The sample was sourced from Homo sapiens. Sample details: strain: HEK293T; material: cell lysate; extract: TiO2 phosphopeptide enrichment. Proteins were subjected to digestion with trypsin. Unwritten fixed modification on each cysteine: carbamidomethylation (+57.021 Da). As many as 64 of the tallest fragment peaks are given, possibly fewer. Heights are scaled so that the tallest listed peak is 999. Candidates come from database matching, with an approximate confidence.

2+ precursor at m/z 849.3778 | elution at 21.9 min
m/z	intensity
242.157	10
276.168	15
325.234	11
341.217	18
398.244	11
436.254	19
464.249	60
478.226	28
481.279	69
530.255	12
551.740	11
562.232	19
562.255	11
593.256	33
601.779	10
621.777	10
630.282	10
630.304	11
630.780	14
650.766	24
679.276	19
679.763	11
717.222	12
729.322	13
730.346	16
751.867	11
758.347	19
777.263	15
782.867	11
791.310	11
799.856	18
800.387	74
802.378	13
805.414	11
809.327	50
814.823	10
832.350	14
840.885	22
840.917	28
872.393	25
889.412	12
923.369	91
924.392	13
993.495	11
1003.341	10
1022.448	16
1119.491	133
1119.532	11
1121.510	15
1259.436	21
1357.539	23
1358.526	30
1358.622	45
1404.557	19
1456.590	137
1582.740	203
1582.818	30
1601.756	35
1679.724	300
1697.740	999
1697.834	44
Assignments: 276.168 is y2; 478.226 is y4; 593.256 is y5; 809.327 is y7; 923.369 is y8; 1022.448 is y9; 1119.491 is y10; 650.766 is y11++; 1357.539 is y12; 679.276 is y12++; 1456.590 is y13; 341.217 is b3; 398.244 is b4; 889.412 is b8; 791.310 is y7-H2O; 551.740 is y10-NH3++; 601.779 is y11-H3PO4++; 630.282 is y12-H3PO4++; 1358.622 is y13-H3PO4; 481.279 is b5-H3PO4; 562.232 is b5-NH3; 758.347 is b7-NH3; 872.393 is b8-NH3; 1404.557 is b13-H2O; 800.387 is parent-H3PO4++; 1697.740 is parent; 630.780 is y12-H3PO4++ isotope
Top hit: QIVGT(+79.97)PVNSEDSDTR
P(correct): 99%
Could also be: nothing close
Theoretical neutral mass: 1696.7305 Da
Bond coverage: 10 of 14
Protein match: Deoxynucleotidyltransferase terminal-interacting protein 2 (DNTTIP2, Q5QJE6)
Taxon: Homo sapiens
Measured neutral mass: 1696.741 Da